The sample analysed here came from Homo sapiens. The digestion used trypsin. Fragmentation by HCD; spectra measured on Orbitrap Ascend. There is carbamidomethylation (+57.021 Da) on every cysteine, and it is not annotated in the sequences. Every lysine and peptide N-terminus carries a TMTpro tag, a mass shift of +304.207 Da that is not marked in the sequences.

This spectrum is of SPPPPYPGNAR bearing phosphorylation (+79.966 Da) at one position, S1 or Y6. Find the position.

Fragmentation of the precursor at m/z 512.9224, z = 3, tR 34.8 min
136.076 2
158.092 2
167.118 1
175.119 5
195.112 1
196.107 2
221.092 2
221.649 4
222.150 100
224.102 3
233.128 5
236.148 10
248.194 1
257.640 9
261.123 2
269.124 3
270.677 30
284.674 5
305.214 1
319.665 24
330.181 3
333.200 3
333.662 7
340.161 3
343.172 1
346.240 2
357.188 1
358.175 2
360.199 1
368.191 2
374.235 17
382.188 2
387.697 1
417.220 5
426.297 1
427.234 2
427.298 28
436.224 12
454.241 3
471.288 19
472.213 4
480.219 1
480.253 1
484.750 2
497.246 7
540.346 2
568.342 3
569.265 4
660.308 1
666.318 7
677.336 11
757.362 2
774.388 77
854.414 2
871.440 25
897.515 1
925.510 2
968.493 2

Agreement with y8^2 at 436.224, y7 at 774.388 and y8 at 871.440 is found for S1 but not for Y6. So it is S1: S[+79.9663]PPPPYPGNAR.

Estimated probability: 0.99
Fragment assignments: y1 (175.119) | y3 (360.199) | y4 (417.220) | y5^2 (257.640) | y6 (677.336) | y7 (774.388) | y7^2 (387.697) | y8 (871.440) | y8^2 (436.224) | y9 (968.493) | y9^2 (484.750) | b1 (472.213) | b2 (569.265) | b3 (666.318) | y1-NH3 (158.092) | y3-NH3 (343.172) | y5-NH3 (497.246) | y6-NH3 (660.308) | y7-NH3 (757.362) | y8-NH3 (854.414) | b2-H3PO4 (471.288) | b3-H3PO4 (568.342) | b6-H3PO4 (925.510) | int PP-CO (167.118) | int PP (195.112) | int PY-CO (233.128) | int PY (261.123) | int PGN (269.124) | int PGNA (340.161) | int PPY (358.175) | Y immonium (136.076) | cleaved tag (305.214)